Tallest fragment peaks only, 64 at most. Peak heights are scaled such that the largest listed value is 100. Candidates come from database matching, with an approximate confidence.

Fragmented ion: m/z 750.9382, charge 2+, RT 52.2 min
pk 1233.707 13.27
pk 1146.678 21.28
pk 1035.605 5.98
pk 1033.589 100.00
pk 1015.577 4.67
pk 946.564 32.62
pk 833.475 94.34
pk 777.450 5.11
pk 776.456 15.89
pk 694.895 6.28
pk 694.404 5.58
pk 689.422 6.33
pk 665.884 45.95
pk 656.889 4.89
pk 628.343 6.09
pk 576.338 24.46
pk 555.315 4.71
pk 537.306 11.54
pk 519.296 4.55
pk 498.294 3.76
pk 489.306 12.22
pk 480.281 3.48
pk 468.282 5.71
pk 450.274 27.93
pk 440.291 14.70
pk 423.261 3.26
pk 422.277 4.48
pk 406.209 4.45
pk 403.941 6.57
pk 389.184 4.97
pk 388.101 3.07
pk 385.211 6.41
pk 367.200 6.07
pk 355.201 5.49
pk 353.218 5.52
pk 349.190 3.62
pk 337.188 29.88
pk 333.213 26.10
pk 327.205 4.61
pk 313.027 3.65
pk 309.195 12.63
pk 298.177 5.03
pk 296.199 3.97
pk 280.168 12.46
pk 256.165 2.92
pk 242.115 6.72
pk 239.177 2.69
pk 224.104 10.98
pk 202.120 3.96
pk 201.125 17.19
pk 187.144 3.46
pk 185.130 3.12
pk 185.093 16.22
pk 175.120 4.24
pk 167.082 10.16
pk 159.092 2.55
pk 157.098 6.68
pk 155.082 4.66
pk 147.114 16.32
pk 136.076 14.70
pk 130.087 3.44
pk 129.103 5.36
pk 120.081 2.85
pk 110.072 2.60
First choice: LGPSLSLGSISGVSVK (0.99)
Mods: none; Calculated monoisotopic mass: 1499.8559 Da; Precursor error: +4.0 ppm; Bond coverage: 13 of 15; From protein: Protein cordon-bleu (COBL, O75128); Observed mass: 1499.862 Da
Annotation: {"y1-18": 129.103, "y1-17": 130.087, "y1": 147.114, "int GP": 155.082, "int GV": 157.098, "int PS-18": 167.082, "int PS": 185.093, "int SL": 201.125, "int GPS-18": 224.104, "int GPS": 242.115, "int PSL-18": 280.168, "int PSL": 298.177, "a4": 327.205, "y3": 333.213, "b4-18": 337.188, "b4": 355.201, "int PSLS": 385.211, "a5": 440.291, "b5-18": 450.274, "b5": 468.282, "y5": 489.306, "int PSLSL": 498.294, "b6-18": 537.306, "b6": 555.315, "y6": 576.338, "y14(2+)": 665.884, "y7": 689.422, "y15(2+)": 694.404, "y8": 776.456, "y9": 833.475, "y10": 946.564, "y11-18": 1015.577, "y11": 1033.589, "y12": 1146.678, "y13": 1233.707}

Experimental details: Origin (species): Homo sapiens. Peptide fragmentation: HCD.